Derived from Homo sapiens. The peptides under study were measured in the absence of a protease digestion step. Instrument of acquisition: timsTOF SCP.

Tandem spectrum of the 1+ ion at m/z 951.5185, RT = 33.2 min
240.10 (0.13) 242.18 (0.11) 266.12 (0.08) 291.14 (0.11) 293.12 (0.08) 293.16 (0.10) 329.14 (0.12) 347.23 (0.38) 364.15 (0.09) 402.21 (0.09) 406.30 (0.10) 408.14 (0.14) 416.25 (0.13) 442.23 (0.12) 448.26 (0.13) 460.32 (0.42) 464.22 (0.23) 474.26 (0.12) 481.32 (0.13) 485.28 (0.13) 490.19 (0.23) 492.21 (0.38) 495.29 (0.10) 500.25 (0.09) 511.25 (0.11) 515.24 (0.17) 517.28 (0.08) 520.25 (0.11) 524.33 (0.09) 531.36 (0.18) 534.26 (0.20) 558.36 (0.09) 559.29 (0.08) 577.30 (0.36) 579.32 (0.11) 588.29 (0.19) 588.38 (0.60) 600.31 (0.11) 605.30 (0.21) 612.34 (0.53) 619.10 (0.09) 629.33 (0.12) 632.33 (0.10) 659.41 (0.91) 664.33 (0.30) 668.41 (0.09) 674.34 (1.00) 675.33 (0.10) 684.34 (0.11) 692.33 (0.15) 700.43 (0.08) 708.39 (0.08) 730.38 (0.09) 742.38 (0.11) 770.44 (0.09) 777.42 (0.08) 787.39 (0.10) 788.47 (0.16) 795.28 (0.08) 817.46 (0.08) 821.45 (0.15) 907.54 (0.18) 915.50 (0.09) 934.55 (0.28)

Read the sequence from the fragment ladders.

For the precursor at m/z 951.5185 in charge state 1+, the neutral mass is 950.511 Da.

In the y series, reading runs from the C-terminus and begins at water plus a proton (19.018):
y(n) 347.23: +328.21 = an unassigned stretch
y(n) 460.32: +113.09 = L/I
y(n) 531.36: +71.04 = A
y(n) 588.38: +57.02 = G
y(n) 659.41: +71.03 = A
y(n) 788.47: +129.06 = E
From the end of the y ladder to the whole peptide (MH+): 163.05 = Y

Beginning at a proton (1.007), read the b ions from the N-terminus:
b2 293.12: +292.11 = a gap that could be E + Y
b3 364.15: +71.03 = A
b(n) 492.21: +128.06 = a gap that could be Q, or A + G
b(n) 605.30: +113.09 = L/I
b(n) 692.33: +87.03 = S
(MH+ - H2O) less the final b ion: 241.18 = a gap that could be K + L/I

Together the steps give YEAGALS{241.18}, with each open stretch written as its mass. Each L may be isoleucine.

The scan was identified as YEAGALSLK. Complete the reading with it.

LK accounts for the 241.18 gap (calc. 241.179).
The peptide's calculated mass is 950.507 Da.

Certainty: 99%
Annotation: 347.23 = y_3; 460.32 = y_4; 531.36 = y_5; 588.38 = y_6; 659.41 = y_7; 788.47 = y_8; 293.12 = b_2; 364.15 = b_3; 492.21 = b_5; 605.30 = b_6; 692.33 = b_7; 242.18 = y_2-H2O; 770.44 = y_8-H2O; 787.39 = b_8-H2O; 464.22 = a_5; 577.30 = a_6; 664.33 = a_7